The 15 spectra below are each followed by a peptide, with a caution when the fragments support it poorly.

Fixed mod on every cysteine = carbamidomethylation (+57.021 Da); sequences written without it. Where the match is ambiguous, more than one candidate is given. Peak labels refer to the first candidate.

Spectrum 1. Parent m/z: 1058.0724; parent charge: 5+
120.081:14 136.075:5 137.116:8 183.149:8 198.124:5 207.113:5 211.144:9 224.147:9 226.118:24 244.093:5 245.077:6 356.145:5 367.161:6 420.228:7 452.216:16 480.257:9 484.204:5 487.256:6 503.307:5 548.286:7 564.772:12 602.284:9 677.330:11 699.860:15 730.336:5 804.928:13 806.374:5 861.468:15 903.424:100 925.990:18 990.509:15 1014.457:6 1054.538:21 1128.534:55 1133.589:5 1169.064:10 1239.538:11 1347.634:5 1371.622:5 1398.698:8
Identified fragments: none
Candidate peptides: no peptide assigned

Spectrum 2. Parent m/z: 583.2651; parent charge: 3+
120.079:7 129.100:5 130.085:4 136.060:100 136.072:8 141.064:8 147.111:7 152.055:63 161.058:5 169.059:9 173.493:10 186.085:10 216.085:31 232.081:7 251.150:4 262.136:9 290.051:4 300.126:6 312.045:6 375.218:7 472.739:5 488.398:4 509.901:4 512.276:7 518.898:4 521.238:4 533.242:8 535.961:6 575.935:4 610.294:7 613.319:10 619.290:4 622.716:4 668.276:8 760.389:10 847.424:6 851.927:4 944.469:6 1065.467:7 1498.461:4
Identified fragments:
m/z 120.079: immonium F
m/z 129.100: y1-H2O
m/z 130.085: y1-NH3
m/z 147.111: y1
m/z 169.059: b2-NH3
m/z 186.085: b2
m/z 262.136: y2
m/z 300.126: b3
m/z 375.218: y3
m/z 472.739: y8++
m/z 512.276: y4
m/z 533.242: b5-NH3
m/z 613.319: y5
m/z 619.290: b6-H2O
m/z 668.276: y11++
m/z 760.389: y6
m/z 847.424: y7
m/z 944.469: y8
Candidate peptides: {"ANNIHSS[Phospho]PSFTHLDK": "85%", "ANNIHS[Phospho]SPSFTHLDK": "10%"}

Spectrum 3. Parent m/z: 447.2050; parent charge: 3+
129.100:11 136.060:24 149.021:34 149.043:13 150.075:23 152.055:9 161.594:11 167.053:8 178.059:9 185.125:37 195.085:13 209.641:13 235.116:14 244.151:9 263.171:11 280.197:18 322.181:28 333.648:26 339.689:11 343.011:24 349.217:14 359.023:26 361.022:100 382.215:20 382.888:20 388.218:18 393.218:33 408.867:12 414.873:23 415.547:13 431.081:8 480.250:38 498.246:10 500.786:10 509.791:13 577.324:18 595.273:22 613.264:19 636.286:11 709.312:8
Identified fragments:
m/z 161.594: y2++
m/z 185.125: y1
m/z 263.171: b2-NH3
m/z 280.197: b2
m/z 322.181: y2
m/z 349.217: b3-H3PO4
m/z 393.218: y3
m/z 480.250: y4
m/z 595.273: y5
m/z 613.264: b5-H2O
m/z 709.312: y6
Candidate peptides: {"LR[Label:13C(6)15N(4)]S[Phospho]PSNDSAHR[Label:13C(6)15N(4)]": "95%"}

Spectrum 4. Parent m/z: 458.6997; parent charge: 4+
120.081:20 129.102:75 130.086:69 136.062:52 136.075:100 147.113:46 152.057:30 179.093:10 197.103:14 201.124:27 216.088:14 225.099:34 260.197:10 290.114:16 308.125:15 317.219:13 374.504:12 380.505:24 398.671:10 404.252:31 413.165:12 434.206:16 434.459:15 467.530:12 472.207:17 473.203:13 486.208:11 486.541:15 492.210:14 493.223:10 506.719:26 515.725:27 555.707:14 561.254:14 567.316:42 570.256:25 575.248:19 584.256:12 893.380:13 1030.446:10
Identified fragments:
m/z 120.081: immonium F
m/z 129.102: y1-H2O
m/z 130.086: y1-NH3
m/z 136.075: immonium Y
m/z 147.113: y1
m/z 197.103: a2
m/z 225.099: b2
m/z 260.197: y2
m/z 290.114: internal YSG-H2O
m/z 308.125: internal YSG
m/z 317.219: y3
m/z 398.671: b8-H3PO4++
m/z 404.252: y4
m/z 434.206: prec-H3PO4++++
m/z 434.459: prec-H3PO4++++ M+1
m/z 472.207: b9-H3PO4++
m/z 515.725: b10-H3PO4++
m/z 555.707: b10-H2O++
m/z 567.316: y5
m/z 584.256: b11-H3PO4++
Candidate peptides: {"HSGSDRSS[Phospho]FSHYSGLK": "35%", "HSGSDRS[Phospho]SFSHYSGLK": "30%", "HSGS[Phospho]DRSSFSHYSGLK": "30%", "HS[Phospho]GSDRSSFSHYSGLK": "5%"}

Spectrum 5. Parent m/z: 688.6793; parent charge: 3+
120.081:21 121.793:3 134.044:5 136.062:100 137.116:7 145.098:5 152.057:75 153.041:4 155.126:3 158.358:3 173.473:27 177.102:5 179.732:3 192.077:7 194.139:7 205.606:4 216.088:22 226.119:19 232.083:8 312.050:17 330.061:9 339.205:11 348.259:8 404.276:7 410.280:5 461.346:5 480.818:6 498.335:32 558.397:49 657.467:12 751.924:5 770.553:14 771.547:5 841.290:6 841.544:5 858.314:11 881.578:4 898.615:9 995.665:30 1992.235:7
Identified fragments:
m/z 137.116: y1-H2O
m/z 145.098: a2
m/z 155.126: y1
m/z 339.205: internal IPQ
m/z 348.259: y3
m/z 404.276: internal PIGK[Label:13C(6)15N(2)]
m/z 461.346: y4
m/z 498.335: y9++
m/z 558.397: y5
m/z 657.467: y6
m/z 770.553: y7
m/z 771.547: y7 M+1
m/z 858.314: b8-H3PO4
m/z 881.578: y8-NH3
m/z 898.615: y8
m/z 995.665: y9
Candidate peptides: {"ATNES[Phospho]EDEIPQLVPIGK[Label:13C(6)15N(2)]K[Label:13C(6)15N(2)]": "75%", "AT[Phospho]NESEDEIPQLVPIGK[Label:13C(6)15N(2)]K[Label:13C(6)15N(2)]": "25%"}

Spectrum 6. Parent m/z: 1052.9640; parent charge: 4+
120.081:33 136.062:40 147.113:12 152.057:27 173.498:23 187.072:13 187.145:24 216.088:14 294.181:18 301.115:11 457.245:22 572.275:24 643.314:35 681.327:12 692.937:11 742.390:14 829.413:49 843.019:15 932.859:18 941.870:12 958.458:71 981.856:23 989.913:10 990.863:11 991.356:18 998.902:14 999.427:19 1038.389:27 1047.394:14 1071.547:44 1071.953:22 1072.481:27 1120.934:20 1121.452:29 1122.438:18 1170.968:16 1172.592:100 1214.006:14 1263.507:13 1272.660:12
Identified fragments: none
Candidate peptides: unknown

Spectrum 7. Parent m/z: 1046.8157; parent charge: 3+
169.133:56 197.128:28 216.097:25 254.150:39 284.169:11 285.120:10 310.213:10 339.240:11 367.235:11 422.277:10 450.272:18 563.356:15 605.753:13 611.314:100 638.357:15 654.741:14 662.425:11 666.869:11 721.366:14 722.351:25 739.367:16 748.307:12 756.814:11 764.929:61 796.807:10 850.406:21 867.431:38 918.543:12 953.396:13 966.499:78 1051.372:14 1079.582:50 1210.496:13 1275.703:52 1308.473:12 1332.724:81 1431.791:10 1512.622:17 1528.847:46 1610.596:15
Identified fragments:
m/z 169.133: internal PV-CO
m/z 197.128: internal PV
m/z 216.097: b2
m/z 254.150: internal PVG
m/z 284.169: y2
m/z 285.120: b3-H3PO4
m/z 310.213: internal PVI
m/z 367.235: internal GPVI
m/z 450.272: internal PVGPV
m/z 563.356: internal PVGPVI
m/z 605.753: b11-H3PO4++
m/z 611.314: y5
m/z 638.357: y11++
m/z 654.741: b11++
m/z 666.869: y12++
m/z 721.366: y6-H2O
m/z 722.351: y6-NH3
m/z 739.367: y6
m/z 756.814: b14-H3PO4++
m/z 764.929: y14++
m/z 850.406: y7-NH3
m/z 867.431: y7
m/z 953.396: b9-H3PO4
m/z 966.499: y8
m/z 1051.372: b9
m/z 1079.582: y9
m/z 1210.496: b11-H3PO4
m/z 1275.703: y11
m/z 1308.473: b11
m/z 1332.724: y12
m/z 1431.791: y13
m/z 1512.622: b14-H3PO4
m/z 1528.847: y14
m/z 1610.596: b14
Candidate peptides: {"SQS[Phospho]SER[Label:13C(6)15N(4)]GNDQESSQPVGPVIVQQPTEEK[Label:13C(6)15N(2)]": "55%", "SQSS[Phospho]ER[Label:13C(6)15N(4)]GNDQESSQPVGPVIVQQPTEEK[Label:13C(6)15N(2)]": "40%"}

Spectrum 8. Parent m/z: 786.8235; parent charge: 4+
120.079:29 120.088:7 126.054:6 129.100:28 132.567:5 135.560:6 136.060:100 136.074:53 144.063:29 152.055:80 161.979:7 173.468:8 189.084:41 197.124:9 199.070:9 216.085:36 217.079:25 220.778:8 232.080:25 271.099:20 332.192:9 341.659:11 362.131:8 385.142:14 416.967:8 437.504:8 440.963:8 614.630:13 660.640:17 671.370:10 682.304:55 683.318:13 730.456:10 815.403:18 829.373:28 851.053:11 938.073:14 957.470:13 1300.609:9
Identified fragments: none
Candidate peptides: unassigned

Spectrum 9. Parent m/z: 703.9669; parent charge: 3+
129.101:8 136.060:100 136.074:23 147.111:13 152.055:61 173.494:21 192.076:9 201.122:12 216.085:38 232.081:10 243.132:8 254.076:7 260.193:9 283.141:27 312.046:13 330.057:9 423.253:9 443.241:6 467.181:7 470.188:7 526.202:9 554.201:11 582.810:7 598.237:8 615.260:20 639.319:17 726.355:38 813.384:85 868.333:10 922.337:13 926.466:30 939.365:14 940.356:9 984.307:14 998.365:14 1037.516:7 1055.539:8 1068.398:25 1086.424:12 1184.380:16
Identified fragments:
m/z 129.101: y1-H2O
m/z 136.074: immonium Y
m/z 147.111: y1
m/z 201.122: internal LS
m/z 243.132: internal EL
m/z 260.193: y2
m/z 423.253: y3
m/z 598.237: b5-NH3
m/z 615.260: b5
m/z 639.319: y5
m/z 726.355: y6
m/z 813.384: y7
m/z 868.333: y15-NH3++
m/z 926.466: y8
m/z 984.307: b8
m/z 1037.516: y9-H2O
m/z 1055.539: y9
m/z 1086.424: b10-H3PO4
m/z 1184.380: b10
Candidate peptides: {"KDNQES[Phospho]SDAELSSSEYIK": "70%", "KDNQESS[Phospho]DAELSSSEYIK": "30%"}

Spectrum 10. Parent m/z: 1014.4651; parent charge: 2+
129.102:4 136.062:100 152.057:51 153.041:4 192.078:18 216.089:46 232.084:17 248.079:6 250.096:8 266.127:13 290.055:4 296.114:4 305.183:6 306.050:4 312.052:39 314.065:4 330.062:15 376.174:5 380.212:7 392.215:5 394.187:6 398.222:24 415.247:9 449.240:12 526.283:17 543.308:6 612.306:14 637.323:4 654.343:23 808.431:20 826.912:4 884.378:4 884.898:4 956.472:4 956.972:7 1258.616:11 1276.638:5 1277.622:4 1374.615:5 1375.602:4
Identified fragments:
m/z 129.102: y1-H2O
m/z 305.183: y3
m/z 380.212: b3-H2O
m/z 392.215: y4
m/z 394.187: internal HQQ
m/z 398.222: b3
m/z 449.240: y5
m/z 526.283: b4
m/z 612.306: y6
m/z 637.323: b5-NH3
m/z 654.343: b5
m/z 808.431: y8
m/z 1276.638: y13-H3PO4
m/z 1277.622: y13-H3PO4 M+1
m/z 1374.615: y13
m/z 1375.602: y13 M+1
Candidate peptides: {"FIHQQPQSSS[Phospho]PVYGSSAK": "60%", "FIHQQPQSS[Phospho]SPVYGSSAK": "20%", "FIHQQPQS[Phospho]SSPVYGSSAK": "15%"}

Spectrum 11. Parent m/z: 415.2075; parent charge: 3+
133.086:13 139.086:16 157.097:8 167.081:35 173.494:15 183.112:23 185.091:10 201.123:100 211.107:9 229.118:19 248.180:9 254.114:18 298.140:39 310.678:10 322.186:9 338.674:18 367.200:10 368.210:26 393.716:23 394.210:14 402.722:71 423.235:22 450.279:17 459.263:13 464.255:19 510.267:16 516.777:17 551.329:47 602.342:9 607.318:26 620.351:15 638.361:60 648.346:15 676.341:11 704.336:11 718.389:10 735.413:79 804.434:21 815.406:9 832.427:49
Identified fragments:
m/z 157.097: internal PS-CO
m/z 167.081: internal PS-H2O
m/z 185.091: internal PS
m/z 201.123: a2
m/z 211.107: b2-H2O
m/z 229.118: b2
m/z 310.678: y5-H2O++
m/z 368.210: y6++
m/z 402.722: y7-H3PO4++
m/z 450.279: y3
m/z 459.263: y8-H3PO4++
m/z 516.777: y9-H3PO4++
m/z 551.329: y4
m/z 620.351: y5-H2O
m/z 638.361: y5
m/z 718.389: y6-NH3
m/z 735.413: y6
m/z 804.434: y7-H3PO4
Candidate peptides: {"IDIS[Phospho]PSTFRK": "99%"}

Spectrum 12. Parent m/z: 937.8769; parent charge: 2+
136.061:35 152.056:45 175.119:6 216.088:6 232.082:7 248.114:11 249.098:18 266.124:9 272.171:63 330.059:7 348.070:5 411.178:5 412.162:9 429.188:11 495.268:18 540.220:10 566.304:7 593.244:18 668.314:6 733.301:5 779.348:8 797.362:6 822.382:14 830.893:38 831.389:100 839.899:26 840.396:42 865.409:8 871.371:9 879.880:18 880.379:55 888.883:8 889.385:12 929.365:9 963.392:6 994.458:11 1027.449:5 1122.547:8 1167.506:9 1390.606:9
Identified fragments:
m/z 175.119: y1
m/z 248.114: b2-H2O
m/z 249.098: b2-NH3
m/z 266.124: b2
m/z 272.171: y2
m/z 411.178: b3-H2O
m/z 412.162: b3-NH3
m/z 429.188: b3
m/z 495.268: y5-H3PO4
m/z 540.220: b4-NH3
m/z 566.304: y6-H3PO4
m/z 593.244: y5
m/z 668.314: b5-NH3
m/z 733.301: y7-H3PO4
m/z 797.362: b6-NH3
m/z 888.883: prec-H3PO4++
m/z 889.385: prec-H3PO4++ M+1
m/z 929.365: prec-NH3++
m/z 963.392: y9-H3PO4
m/z 1027.449: b8-NH3
Candidate peptides: {"QHYQKETES[Phospho]APGS[Phospho]PR": "95%"}

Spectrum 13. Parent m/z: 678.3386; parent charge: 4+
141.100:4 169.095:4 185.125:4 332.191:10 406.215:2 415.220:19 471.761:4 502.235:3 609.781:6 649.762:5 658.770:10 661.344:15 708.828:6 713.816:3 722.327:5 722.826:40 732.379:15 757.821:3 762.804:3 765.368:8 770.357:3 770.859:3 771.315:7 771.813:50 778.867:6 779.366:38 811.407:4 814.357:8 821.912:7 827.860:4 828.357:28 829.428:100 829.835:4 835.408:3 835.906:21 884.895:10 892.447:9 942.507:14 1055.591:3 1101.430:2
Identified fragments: none
Candidate peptides: unassigned

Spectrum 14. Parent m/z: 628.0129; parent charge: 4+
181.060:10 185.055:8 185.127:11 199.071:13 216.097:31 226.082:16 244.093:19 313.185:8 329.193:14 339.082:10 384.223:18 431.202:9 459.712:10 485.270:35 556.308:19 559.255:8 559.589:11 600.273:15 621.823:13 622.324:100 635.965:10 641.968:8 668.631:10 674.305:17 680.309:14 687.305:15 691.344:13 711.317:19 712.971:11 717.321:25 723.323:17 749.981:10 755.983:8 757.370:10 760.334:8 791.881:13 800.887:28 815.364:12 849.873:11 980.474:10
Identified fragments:
m/z 185.127: y1
m/z 216.097: a2
m/z 226.082: b2-H2O
m/z 244.093: b2
m/z 313.185: y2
m/z 384.223: y3
m/z 485.270: y4
m/z 556.308: y5
m/z 622.324: y11++
m/z 712.971: y19+++
m/z 755.983: y20+++
m/z 757.370: y14-H3PO4++
m/z 800.887: y15-H3PO4++
m/z 849.873: y15++
m/z 980.474: y9
Candidate peptides: {"NEEDEGHSNSS[Phospho]PR[Label:13C(6)15N(4)]HSEAATAQR[Label:13C(6)15N(4)]": "90%", "NEEDEGHSNS[Phospho]SPR[Label:13C(6)15N(4)]HSEAATAQR[Label:13C(6)15N(4)]": "10%"}

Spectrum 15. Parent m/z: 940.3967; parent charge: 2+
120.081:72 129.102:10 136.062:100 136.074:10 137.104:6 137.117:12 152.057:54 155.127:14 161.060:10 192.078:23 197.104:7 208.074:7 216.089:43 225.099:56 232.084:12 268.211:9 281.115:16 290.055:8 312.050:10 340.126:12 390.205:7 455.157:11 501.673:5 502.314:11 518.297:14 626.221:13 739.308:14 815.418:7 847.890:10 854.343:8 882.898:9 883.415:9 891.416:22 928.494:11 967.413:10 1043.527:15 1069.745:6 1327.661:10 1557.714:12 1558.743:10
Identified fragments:
m/z 120.081: immonium F
m/z 137.117: y1-H2O
m/z 155.127: y1
m/z 197.104: a2
m/z 225.099: b2
m/z 268.211: y2
m/z 340.126: b3
m/z 455.157: b4
m/z 502.314: y4
m/z 626.221: b6
m/z 739.308: b7
m/z 815.418: y7-H3PO4
m/z 847.890: y15-H3PO4++
m/z 854.343: b8
m/z 891.416: prec-H3PO4++
m/z 928.494: y8-H3PO4
m/z 967.413: b9
m/z 1043.527: y9-H3PO4
m/z 1327.661: y12-H3PO4
m/z 1557.714: y14-H3PO4
m/z 1558.743: y14-H3PO4 M+1
Candidate peptides: {"SHDDGNIDLES[Phospho]DSFLK[Label:13C(6)15N(2)]": "95%"}

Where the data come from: Species: Homo sapiens. Run on Orbitrap Fusion.